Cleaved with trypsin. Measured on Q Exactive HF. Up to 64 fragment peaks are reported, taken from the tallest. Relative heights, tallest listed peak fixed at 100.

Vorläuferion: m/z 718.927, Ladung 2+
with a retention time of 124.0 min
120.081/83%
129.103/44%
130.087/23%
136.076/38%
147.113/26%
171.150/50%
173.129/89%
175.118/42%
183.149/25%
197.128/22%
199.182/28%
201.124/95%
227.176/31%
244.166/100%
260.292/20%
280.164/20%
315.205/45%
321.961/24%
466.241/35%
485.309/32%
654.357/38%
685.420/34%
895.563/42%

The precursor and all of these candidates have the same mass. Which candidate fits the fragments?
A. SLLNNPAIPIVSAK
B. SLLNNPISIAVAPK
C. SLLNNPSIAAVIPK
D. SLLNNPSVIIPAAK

B
b and y ions with a match: 3 for A, 7 for B, 4 for C and 3 for D.

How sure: 99%
Peak identities: y(1)-H2O = 129.103 | y(1)-NH3 = 130.087 | y(1) = 147.113 | a(2) = 173.129 | int. LL-CO = 199.182 | b(2) = 201.124 | int. LL = 227.176 | y(2) = 244.166 | y(3) = 315.205 | y(5) = 485.309 | y(7) = 685.420 | y(9) = 895.563